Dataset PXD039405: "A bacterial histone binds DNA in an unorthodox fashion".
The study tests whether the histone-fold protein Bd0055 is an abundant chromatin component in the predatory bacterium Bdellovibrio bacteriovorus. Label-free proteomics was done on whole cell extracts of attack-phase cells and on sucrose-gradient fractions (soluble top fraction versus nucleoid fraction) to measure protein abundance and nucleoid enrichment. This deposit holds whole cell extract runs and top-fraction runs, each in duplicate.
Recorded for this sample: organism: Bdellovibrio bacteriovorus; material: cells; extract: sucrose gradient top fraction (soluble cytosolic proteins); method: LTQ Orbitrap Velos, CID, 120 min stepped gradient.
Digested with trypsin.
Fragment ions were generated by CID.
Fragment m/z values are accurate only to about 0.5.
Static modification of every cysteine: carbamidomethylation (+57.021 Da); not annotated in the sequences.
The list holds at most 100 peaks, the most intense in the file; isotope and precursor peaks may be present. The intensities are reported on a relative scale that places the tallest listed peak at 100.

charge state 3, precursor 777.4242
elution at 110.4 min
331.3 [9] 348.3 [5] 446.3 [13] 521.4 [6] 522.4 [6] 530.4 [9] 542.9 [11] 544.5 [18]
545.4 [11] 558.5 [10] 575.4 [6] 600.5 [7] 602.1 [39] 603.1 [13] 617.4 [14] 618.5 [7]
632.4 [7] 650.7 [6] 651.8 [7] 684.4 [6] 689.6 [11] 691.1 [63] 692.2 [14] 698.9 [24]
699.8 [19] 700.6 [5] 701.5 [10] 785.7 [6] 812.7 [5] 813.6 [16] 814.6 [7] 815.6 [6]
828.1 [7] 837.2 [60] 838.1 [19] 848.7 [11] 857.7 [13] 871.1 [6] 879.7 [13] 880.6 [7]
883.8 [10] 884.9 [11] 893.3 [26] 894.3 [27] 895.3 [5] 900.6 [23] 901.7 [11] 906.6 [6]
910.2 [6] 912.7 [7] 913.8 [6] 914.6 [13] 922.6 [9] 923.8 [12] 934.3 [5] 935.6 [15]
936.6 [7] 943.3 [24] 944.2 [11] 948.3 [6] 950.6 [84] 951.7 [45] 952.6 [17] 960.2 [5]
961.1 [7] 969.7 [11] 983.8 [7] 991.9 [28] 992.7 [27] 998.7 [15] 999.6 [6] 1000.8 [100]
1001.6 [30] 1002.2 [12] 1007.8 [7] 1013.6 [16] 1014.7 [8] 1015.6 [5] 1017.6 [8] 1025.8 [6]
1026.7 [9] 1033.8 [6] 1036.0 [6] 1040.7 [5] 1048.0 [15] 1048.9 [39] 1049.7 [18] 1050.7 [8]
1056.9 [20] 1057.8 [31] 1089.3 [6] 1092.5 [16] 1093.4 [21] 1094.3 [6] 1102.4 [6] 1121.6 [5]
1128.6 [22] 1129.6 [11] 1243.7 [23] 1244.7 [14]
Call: SFIIRPVHHDDLNQLVDLAK (confidence 0.99)
Molecular formula: C105H168N30O30
Mass error: -1.5 ppm
Share of listed intensity explained: 47%
From protein: Arginine N-succinyltransferase (B9G79_17640, A0A1Z3NCS0)
Species: Bdellovibrio bacteriovorus
Precursor neutral mass: 2329.251 Da
Order not shown by the fragments: S1-F2, P6-V7, N13-Q14, L15-V16, L18-A19
What each peak is: 331.3 y3 | 348.3 b3 | 446.3 y4 | 544.5 b9 2+ | 602.1 b10 2+ | 617.4 b5 | 618.5 b5 13C | 691.1 y12 2+ | 813.6 b7 | 814.6 b7 13C | 837.2 b14 2+ | 857.7 y15 2+ | 900.6 y8 | 901.7 y8 13C | 935.6 y16 2+ | 943.3 b16 2+ | 950.6 b8 | 951.7 b8 13C | 1000.8 b17 2+ | 1013.6 y9 | 1014.7 y9 13C | 1048.9 y18 2+ | 1092.5 b19 2+ | 1128.6 y10 | 1129.6 y10 13C | 1243.7 y11 | 1244.7 y11 13C